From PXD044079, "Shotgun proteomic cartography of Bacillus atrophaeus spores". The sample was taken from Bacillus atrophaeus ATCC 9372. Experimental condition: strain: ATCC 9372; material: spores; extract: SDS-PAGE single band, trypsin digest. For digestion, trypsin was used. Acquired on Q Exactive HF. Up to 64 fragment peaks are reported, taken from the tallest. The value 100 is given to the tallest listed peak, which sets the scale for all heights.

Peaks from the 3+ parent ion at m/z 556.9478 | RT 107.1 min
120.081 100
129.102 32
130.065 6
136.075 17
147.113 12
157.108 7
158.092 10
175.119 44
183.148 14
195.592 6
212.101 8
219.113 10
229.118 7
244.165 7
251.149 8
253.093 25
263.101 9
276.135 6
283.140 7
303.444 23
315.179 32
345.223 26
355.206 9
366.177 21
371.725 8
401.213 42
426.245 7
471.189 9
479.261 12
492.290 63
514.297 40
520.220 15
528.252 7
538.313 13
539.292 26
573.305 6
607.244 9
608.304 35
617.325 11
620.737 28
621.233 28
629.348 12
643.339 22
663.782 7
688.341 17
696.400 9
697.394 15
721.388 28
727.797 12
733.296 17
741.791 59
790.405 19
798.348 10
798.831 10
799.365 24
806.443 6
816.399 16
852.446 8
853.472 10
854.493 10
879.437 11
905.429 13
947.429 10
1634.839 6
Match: M[Oxidation]KVELFDFELPER (prob. 0.99)
Modified residues: oxidation on M1 | Formula: C76H117N17O23S | Theoretical neutral mass: 1667.8229 Da | Mass error: -0.8 ppm | Matched intensity: 30% | Bonds covered: 8 of 12 | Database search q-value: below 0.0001 | Taxon: Bacillus atrophaeus | Observed mass: 1667.822 Da | Order taken from the database: M1-K2, V3-L5, P11-E12
Labelled peaks: 175.119 -> y1, 401.213 -> y3, 514.297 -> y4, 643.339 -> y5, 790.405 -> y6, 905.429 -> y7, 276.135 -> b2, 617.325 -> b5, 879.437 -> b7, 157.108 -> y1-H2O, 158.092 -> y1-NH3, 688.341 -> y11-H2O²⁺, 120.081 -> imm F